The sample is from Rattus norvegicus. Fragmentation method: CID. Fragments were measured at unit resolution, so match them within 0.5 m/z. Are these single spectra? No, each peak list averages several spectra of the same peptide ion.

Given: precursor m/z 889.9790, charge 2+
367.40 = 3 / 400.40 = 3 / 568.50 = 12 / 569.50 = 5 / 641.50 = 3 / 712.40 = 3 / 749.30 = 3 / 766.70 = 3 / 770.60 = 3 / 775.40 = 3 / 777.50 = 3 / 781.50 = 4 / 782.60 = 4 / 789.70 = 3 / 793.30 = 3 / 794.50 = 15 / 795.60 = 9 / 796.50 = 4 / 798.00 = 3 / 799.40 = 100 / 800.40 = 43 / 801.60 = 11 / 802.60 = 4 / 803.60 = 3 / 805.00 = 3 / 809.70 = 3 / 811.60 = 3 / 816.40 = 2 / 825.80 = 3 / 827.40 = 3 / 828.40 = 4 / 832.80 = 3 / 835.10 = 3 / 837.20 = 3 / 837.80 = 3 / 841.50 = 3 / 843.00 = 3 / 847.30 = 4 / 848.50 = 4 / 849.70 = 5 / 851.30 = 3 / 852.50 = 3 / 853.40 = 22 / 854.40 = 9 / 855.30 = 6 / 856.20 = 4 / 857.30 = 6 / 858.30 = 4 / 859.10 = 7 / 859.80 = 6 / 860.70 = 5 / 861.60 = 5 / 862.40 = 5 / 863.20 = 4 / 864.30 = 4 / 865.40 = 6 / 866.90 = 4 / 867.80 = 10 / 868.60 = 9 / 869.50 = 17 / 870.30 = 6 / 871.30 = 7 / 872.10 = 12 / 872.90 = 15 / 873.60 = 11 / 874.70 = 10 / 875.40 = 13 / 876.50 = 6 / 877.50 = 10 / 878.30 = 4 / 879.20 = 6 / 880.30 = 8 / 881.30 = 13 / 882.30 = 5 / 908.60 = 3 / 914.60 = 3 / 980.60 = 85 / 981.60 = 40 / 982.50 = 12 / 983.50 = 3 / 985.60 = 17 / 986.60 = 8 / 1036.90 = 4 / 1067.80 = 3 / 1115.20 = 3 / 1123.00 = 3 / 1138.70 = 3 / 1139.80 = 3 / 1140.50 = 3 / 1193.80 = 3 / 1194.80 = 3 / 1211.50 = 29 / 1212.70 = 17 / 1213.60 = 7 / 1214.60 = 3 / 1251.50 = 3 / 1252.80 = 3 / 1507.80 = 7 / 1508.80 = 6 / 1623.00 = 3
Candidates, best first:
1) ALLGGRPEADSALQGAPR: 0.99
Modified residues: none
Theoretical neutral mass: 1777.9435 Da
Cleavages seen: 8 of 17
Fragment assignments: y4 at 400.40, b6 at 568.50, b6 13C at 569.50, y6 at 641.50, y7 at 712.40, b8-NH3 at 777.50, y8-H2O at 781.50, b8 at 794.50, b8 13C at 795.60, y8 at 799.40, y8 13C at 800.40, b9 at 865.40, prec-H2O(2+) at 881.30, y9 at 914.60, b10 at 980.60, b10 13C at 981.60, y10 at 985.60, y10 13C at 986.60, b11 at 1067.80, b12 at 1138.70, y12 at 1211.50, y12 13C at 1212.70, b16 at 1507.80, b16 13C at 1508.80